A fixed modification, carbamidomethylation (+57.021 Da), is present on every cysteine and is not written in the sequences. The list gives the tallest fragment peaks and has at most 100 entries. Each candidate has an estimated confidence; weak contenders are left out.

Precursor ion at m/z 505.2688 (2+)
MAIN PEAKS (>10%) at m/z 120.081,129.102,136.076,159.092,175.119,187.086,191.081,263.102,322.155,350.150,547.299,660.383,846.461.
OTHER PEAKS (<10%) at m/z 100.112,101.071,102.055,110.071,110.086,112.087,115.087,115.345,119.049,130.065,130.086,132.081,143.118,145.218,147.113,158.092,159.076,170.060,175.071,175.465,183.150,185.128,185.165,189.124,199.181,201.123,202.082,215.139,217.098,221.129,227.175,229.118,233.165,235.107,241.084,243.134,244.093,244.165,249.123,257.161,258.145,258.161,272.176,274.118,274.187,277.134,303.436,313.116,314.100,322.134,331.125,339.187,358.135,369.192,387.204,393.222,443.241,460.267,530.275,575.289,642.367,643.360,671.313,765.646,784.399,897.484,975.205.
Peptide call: YWISWVR
Conf.: 99%
Mods: none; Precursor mass error: +4.9 ppm; Share of listed intensity explained: 57%; Bond coverage: 6 of 6; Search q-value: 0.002; Precursor neutral mass: 1008.523 Da; Stretches of unproven order: none
Fragment annotation: y1 175.12 | y2 274.19 | y3 460.27 | y4 547.30 | y5 660.38 | y6 846.46 | b2 350.15 | y1-17 158.09 | y2-17 257.16 | y3-17 443.24 | y4-17 530.28 | y5-18 642.37 | y5-17 643.36 | a2 322.16 | int. IS 201.12 | int. SW 274.12 | int. WIS-18 369.19 | int. WIS 387.20 | imm R-17 112.09 | imm Y 136.08 | imm W 159.09

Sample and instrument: Organisms in this study: Homo sapiens and Mycobacterium tuberculosis H37Rv. Proof-of-concept study testing whether pulmonary tuberculosis can be diagnosed from exhaled breath condensate (EBC) by detecting Mycobacterium tuberculosis lipids, lipoarabinomannan and proteins. Label-free proteomics compared individual EBCs from smear-positive adult TB patients and culture- or smear-positive children with healthy adults, healthy children and adults with bacterial pneumonia, and followed some children during anti-TB treatment. The sample: material: exhaled breath condensate; extract: total protein, trypsin digest. The protease here was trypsin. Instrument of acquisition: Q Exactive HF-X.